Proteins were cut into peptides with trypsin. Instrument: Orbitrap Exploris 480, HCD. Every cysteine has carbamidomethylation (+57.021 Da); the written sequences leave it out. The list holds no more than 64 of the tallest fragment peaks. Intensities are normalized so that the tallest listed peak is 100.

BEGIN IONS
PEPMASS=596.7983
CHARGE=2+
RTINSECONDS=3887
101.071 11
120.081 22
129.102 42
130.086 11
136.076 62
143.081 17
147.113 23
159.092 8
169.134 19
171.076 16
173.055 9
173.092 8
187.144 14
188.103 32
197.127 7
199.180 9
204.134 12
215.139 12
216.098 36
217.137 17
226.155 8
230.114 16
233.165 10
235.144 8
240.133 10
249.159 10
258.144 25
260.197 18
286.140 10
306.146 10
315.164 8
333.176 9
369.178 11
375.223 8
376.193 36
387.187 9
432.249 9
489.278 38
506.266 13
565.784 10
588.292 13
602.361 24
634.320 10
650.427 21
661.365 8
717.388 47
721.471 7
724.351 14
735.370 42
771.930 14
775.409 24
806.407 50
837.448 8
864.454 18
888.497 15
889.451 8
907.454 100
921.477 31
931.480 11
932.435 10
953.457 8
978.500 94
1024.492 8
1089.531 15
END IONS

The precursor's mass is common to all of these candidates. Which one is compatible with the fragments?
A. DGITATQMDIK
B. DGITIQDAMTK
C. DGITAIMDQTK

Choose A, DGITATQMDIK. Matching b and y ions: 11 for A, 6 for B and 7 for C.

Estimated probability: 0.99
Annotated peaks: immonium Q (101.071); y1-H2O (129.102); y1-NH3 (130.086); y1 (147.113); b2 (173.055); a3 (258.144); y2 (260.197); b3 (286.140); b4-H2O (369.178); y3 (375.223); b4 (387.187); y4 (506.266); y5 (634.320); y6 (735.370); y7 (806.407); y8-H2O (889.451); y8 (907.454)
Looks chimeric with: NTGGFDIIGSGR (2+, m/z 597.30): b2 (216.098); y4 (376.193); y5 (489.278); y6 (602.361); y7 (717.388); y8 (864.454); y9 (921.477); y10 (978.500)